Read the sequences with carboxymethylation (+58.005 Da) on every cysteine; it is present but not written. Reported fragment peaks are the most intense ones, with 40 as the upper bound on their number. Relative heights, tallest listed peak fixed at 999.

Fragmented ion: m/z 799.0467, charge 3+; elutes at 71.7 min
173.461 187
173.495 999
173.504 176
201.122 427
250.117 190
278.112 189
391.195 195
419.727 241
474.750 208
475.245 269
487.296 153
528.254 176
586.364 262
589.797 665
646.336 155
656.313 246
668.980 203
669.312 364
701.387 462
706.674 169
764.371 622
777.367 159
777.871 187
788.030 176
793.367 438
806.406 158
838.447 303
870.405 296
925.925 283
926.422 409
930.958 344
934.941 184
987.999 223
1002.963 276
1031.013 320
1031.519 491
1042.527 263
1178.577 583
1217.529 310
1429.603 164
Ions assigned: 250.117 (a(2)), 278.112 (b(2)), 391.195 (b(3)), 419.727 (y(7)(2+)), 474.750 (y(8)-18(2+)), 475.245 (y(8)-17(2+)), 487.296 (y(4)), 528.254 (b(4)), 586.364 (y(5)), 589.797 (y(10)(2+)), 646.336 (y(11)(2+)), 656.313 (b(5)), 668.980 (y(16)(3+)), 669.312 (y(16)(3+) M+1), 701.387 (y(6)), 706.674 (y(17)(3+)), 777.367 (y(13)(2+)), 777.871 (y(13)(2+) M+1), 793.367 (parent-17(3+)), 838.447 (y(7)), 870.405 (y(14)(2+)), 925.925 (y(15)-17(2+)), 926.422 (y(15)-17(2+) M+1), 1002.963 (y(16)(2+)), 1178.577 (y(10)), 1217.529 (b(9)), 1429.603 (b(11))
Rank 1: NYLHQWTCLPDQHDVIQAR (confidence 0.99)
Mods: only the fixed ones | Elemental formula: C105H155N31O32S | Explained intensity: 62% | Bonds covered: 12 of 18 | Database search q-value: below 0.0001 | Neutral mass: 2394.118 Da | Residues the ladder does not order: N1-Y2, T7-C8, P10-D11, I16-R19

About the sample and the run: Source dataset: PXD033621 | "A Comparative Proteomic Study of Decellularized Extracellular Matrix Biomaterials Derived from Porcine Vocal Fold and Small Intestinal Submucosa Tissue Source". The sample originates from Sus scrofa. Sample details: material: vocal fold; treatment: native (not decellularized). The enzyme used for digestion was trypsin. Instrument: Orbitrap Fusion.